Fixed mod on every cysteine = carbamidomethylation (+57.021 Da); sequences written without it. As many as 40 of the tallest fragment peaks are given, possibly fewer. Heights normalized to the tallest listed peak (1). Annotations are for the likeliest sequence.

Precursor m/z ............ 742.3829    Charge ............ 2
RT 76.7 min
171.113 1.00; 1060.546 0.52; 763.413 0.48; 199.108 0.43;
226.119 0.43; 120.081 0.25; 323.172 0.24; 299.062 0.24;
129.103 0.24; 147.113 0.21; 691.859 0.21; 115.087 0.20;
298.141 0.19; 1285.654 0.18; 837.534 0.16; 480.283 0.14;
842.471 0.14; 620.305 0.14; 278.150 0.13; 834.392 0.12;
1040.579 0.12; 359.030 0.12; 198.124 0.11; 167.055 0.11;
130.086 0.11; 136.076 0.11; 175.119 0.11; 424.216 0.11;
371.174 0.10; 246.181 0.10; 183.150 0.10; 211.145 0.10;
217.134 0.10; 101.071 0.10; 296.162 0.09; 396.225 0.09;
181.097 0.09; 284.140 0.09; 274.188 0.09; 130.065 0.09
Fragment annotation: {"147.113": "y(1)+ +K", "246.181": "y(2)+ +V", "480.283": "y(4)+ +SF", "763.413": "y(6)+ +PW", "1060.546": "y(9)+ +PAE", "1285.654": "y(11)+ +PQ", "691.859": "y(12)++ +P", "199.108": "b(2)+ +TP", "296.162": "b(3)+ +P", "424.216": "b(4)+ +Q", "129.103": "y(1)-H2O+", "130.086": "y(1)-NH3+", "181.097": "b(2)-H2O+", "278.150": "b(3)-H2O+", "171.113": "a(2)+", "396.225": "a(4)+", "198.124": "PQ-CO internal", "226.119": "PQ internal", "284.140": "PW internal", "298.141": "PAE internal", "323.172": "PPQ internal", "371.174": "PWS internal", "620.305": "PPQPAE internal", "101.071": "Q immonium", "120.081": "F immonium"}
Ranking:
  TPPQPAEPWSFVK	99%
Elemental formula: C71H102N16O19; Monoisotopic mass: 1482.7507 Da; Precursor mass error: +0.4 ppm; Protein match: Liver carboxylesterase 1 (CES1, P23141); Stretches of unproven order: P5-E7, P8-W9, S10-F11

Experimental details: The sample is from Homo sapiens. Sample conditions: material: primary macrophages; treatment: uninfected; time: 6 h; extract: phosphopeptide enrichment (iron affinity); method: Q Exactive positive DDA top10 HCD, 110 min gradient. The technique used to fragment the peptides was HCD.